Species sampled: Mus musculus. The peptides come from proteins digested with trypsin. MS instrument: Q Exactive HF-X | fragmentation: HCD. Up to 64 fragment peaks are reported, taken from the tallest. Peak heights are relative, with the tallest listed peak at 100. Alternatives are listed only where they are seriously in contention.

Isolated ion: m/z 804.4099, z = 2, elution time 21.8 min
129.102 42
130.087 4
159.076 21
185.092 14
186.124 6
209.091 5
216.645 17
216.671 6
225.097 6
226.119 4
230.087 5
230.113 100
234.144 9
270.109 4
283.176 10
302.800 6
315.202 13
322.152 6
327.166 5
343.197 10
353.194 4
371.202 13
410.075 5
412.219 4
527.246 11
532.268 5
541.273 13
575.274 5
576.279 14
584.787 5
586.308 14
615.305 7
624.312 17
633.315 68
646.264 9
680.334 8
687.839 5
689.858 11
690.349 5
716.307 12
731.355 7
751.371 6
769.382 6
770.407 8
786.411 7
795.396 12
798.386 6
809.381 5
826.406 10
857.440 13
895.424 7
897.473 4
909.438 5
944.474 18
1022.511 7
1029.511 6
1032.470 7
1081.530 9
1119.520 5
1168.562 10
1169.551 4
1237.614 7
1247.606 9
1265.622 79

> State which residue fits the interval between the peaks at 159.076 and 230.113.
Here the gap is 71.037, a match for alanine (A) with its residue mass of 71.037.

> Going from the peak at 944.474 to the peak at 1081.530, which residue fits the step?
The spacing of 137.056 matches histidine (H), whose residue mass is 137.059.

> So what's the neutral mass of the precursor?
First m/z − 1.00728, then × 2: 1606.805 Da.

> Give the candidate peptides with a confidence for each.
SAALPSHSSAISQHSK
Match probability: 0.99

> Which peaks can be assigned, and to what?
y1-H2O (129.102), y1-NH3 (130.087), b2 (159.076), internal-PS (185.092), internal-SH (225.097), b3 (230.113), y2 (234.144), a4 (315.202), internal-PSH (322.152), b4 (343.197), y3-H2O (353.194), y3 (371.202), y10-H2O^2 (532.268), y10^2 (541.273), y11-NH3^2 (576.279), y11^2 (584.787), y12-H2O^2 (624.312), y12^2 (633.315), b14^2 (687.839), y13^2 (689.858), b15^2 (731.355), b8 (751.371), y7 (770.407), prec-H2O^2 (795.396), y8 (857.440), b10 (909.438), y9 (944.474), b11 (1022.511), y10 (1081.530), y11 (1168.562), b13 (1237.614), y12-H2O (1247.606), y12 (1265.622)

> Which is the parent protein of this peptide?
Alpha-ketoglutarate dehydrogenase component 4 (Kgd4, Q9CQX8), residues 41 to 56; the same sequence is also encoded elsewhere (other genes: 1).

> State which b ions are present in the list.
b2, b3, b4, b8, b10, b11, b13, b14 and b15.